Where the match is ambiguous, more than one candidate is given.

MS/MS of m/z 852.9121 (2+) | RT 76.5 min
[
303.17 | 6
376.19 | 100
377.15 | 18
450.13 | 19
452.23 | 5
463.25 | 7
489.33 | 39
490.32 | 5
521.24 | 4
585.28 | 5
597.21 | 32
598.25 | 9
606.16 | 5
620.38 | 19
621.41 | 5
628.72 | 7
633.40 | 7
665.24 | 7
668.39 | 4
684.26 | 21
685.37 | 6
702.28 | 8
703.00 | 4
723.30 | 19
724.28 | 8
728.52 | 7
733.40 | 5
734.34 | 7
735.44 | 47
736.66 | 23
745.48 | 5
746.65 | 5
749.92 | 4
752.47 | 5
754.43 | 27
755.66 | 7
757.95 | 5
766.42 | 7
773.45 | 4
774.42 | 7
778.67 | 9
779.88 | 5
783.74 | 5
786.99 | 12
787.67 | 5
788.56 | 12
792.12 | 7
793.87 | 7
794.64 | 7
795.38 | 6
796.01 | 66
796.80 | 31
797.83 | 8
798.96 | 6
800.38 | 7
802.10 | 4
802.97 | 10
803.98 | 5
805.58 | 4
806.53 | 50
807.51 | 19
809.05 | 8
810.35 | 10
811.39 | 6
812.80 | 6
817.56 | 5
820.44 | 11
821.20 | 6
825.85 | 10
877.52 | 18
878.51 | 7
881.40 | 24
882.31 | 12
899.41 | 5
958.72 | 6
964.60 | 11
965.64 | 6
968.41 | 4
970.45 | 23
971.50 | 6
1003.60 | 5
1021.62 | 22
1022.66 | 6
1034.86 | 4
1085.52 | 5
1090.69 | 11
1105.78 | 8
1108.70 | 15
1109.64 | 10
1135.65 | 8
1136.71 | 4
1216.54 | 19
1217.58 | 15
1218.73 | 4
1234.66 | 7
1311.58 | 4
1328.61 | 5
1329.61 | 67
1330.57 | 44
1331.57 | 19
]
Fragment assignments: b_2 = 303.17, y_1 = 376.19, y_1 M+1 = 377.15, b_3 = 450.13, y_2 = 489.33, y_2 M+1 = 490.32, b_4 = 597.21, b_4 M+1 = 598.25, y_3 = 620.38, y_3 M+1 = 621.41, b_5 = 684.26, b_5 M+1 = 685.37, b_6-H2O = 723.30, b_6-H2O M+1 = 724.28, y_4 = 735.44, y_12++ = 766.42, y_5-H2O = 788.56, a_7 = 800.38, y_5 = 806.53, y_5 M+1 = 807.51, b_7-H2O = 810.35, b_7-H2O M+1 = 811.39, y_6 = 877.52, y_6 M+1 = 878.51, b_8-H2O = 881.40, b_8-H2O M+1 = 882.31, b_8 = 899.41, y_7 = 964.60, y_7 M+1 = 965.64, b_9 = 970.45, b_9 M+1 = 971.50, y_8-H2O = 1003.60, y_8 = 1021.62, y_8 M+1 = 1022.66, b_10 = 1085.52, y_9-H2O = 1090.69, y_9 = 1108.70, y_9 M+1 = 1109.64, b_11 = 1216.54, b_11 M+1 = 1217.58, b_12-H2O = 1311.58, b_12 = 1329.61, b_12 M+1 = 1330.57
Suggested sequence: [Acetyl]-MEFFSGSAADMLK[TMT6plex], probability 99%
PTMs: acetylation on the N-terminus and a TMT 6/10/11-plex tag on K13
Calculated mass: 1703.8102 Da
Intensity explained: 62%
Bond coverage: 12 of 12
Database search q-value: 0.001

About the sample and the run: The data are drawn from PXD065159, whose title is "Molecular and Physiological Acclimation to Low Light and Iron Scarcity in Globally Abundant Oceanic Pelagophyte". Sample origin: Pelagomonas calceolata. Protein digestion was performed with trypsin. Spectra from LTQ Orbitrap Velos, fragmentation method CID. Fragment masses are of low resolution, good to about 0.5 m/z.